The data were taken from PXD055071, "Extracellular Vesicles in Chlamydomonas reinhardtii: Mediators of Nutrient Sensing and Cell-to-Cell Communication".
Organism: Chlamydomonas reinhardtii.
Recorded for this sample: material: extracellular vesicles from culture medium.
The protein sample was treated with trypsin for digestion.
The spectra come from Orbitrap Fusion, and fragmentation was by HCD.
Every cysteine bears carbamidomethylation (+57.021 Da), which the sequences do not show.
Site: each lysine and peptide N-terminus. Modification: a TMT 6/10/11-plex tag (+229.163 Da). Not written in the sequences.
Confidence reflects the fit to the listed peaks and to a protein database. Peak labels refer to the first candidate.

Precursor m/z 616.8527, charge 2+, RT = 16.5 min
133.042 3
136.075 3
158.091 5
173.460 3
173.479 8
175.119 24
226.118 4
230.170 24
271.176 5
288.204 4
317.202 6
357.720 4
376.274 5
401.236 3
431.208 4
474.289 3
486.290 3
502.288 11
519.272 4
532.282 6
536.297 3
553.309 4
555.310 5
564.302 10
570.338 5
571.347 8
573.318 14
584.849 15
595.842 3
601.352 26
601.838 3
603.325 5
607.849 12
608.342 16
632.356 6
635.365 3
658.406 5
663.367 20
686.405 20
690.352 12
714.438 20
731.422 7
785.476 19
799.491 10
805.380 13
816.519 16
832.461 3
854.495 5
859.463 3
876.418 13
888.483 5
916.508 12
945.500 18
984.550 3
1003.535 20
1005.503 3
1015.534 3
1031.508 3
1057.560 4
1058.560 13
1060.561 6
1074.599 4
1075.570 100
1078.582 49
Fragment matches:
133.042	immonium C(cam)
158.091	y1-NH3
175.119	y1
230.170	whole tag
271.176	y2-NH3
288.204	y2
317.202	b1
431.208	y3-NH3
474.289	a3
502.288	b3
519.272	y4
601.352	b4
607.849	p-H2O++
608.342	p-NH3++
632.356	y5
714.438	b5
731.422	y6
785.476	b6
916.508	y8
945.500	b7
Peptide candidates:
- SGQVIACLR: 99%
Monoisotopic mass: 1231.6910 Da
Matched intensity: 33%
Backbone bonds with an ion: 7 of 8
From protein: Golgi apparatus protein 1 (CHLRE_12g512000v5, A0A2K3D2H8)